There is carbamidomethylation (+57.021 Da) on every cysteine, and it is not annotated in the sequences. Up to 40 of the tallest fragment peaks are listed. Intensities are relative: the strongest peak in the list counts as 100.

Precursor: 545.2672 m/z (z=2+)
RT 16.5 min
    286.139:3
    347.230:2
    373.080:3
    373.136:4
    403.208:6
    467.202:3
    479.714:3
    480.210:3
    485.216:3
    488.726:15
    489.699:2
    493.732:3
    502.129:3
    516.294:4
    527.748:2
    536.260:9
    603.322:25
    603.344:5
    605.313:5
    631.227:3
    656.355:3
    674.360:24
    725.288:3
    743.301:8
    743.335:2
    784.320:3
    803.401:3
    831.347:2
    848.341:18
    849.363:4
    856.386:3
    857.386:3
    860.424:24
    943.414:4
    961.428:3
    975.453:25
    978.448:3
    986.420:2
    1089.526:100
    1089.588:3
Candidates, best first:
1. IKY[Phospho]EELSK, 99%
Mods: phosphorylation on Y3; Calculated mass: 1088.5155 Da; Precursor mass error: +4.0 ppm; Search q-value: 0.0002; Species: Homo sapiens; Observed mass: 1088.520 Da; Order not fixed by the main ion series: none
Peak annotations:
    286.139:3 = n/a
    347.230:2 = y3
    373.080:3 = n/a
    373.136:4 = n/a
    403.208:6 = n/a
    467.202:3 = b3-H2O
    479.714:3 = y7-H2O++
    480.210:3 = y7-NH3++
    485.216:3 = b3
    488.726:15 = y7++
    489.699:2 = n/a
    493.732:3 = n/a
    502.129:3 = n/a
    516.294:4 = n/a
    527.748:2 = n/a
    536.260:9 = parent-H2O++
    603.322:25 = n/a
    603.344:5 = n/a
    605.313:5 = y5
    631.227:3 = n/a
    656.355:3 = n/a
    674.360:24 = n/a
    725.288:3 = b5-H2O
    743.301:8 = b5
    743.335:2 = n/a
    784.320:3 = n/a
    803.401:3 = n/a
    831.347:2 = n/a
    848.341:18 = y6
    849.363:4 = n/a
    856.386:3 = b6
    857.386:3 = b6 iso1
    860.424:24 = n/a
    943.414:4 = b7
    961.428:3 = n/a
    975.453:25 = n/a
    978.448:3 = n/a
    986.420:2 = n/a
    1089.526:100 = parent
    1089.588:3 = n/a

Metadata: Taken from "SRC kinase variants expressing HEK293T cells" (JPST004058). The sample was taken from Homo sapiens. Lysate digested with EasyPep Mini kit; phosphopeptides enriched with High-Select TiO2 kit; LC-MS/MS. Recorded for this sample: strain: HEK293T; material: cell lysate; extract: TiO2 phosphopeptide enrichment. Proteins were proteolysed with trypsin.